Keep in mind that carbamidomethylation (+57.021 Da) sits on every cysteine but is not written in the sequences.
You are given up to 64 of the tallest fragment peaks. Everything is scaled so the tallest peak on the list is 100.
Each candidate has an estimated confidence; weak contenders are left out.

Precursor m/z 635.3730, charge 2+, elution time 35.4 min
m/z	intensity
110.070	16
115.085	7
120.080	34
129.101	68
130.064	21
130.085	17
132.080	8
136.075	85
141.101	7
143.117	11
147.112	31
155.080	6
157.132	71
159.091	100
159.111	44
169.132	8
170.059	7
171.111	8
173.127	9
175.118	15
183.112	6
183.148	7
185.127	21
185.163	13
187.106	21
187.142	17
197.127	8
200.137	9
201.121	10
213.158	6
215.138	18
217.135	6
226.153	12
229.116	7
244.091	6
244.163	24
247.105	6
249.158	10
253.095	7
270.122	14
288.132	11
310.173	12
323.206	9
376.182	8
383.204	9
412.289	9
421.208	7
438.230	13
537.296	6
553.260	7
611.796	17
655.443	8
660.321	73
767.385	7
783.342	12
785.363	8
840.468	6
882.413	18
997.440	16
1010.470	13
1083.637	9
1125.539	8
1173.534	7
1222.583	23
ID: SVEDALGIKIPK
Estimated probability: 90%
Other candidates: none
PTMs: none; Elemental formula: C57H100N14O18; Monoisotopic mass: 1268.7340 Da; Mass error: -2.0 ppm; Cleavages seen: 4 of 11; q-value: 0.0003; Neutral mass: 1268.731 Da; Order taken from the database: S1-V2, E3-L6, G7-I10
What each peak is: y1-H2O 129.101, y1-NH3 130.085, y1 147.112, a2 159.111, b2 187.106, y2-H2O 226.153, y2 244.163, y6 655.443, b8-H2O 767.385, y10 1083.637
Looks chimeric with: ALWTLPPKDVTEDQYK (3+), giving b2 185.127, y2 310.173, y3 438.230, y4 553.260, y6 783.342, y7 882.413, y8 997.440, y9 1125.539, y10 1222.583

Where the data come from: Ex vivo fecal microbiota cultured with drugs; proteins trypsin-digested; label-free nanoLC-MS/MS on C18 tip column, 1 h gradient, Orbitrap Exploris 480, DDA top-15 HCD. Sample conditions: organism: human gut metagenome; material: feces (ex vivo cultured gut microbiota). The protease here was trypsin. Spectra were acquired by HCD fragmentation; the instrument was Orbitrap Exploris 480.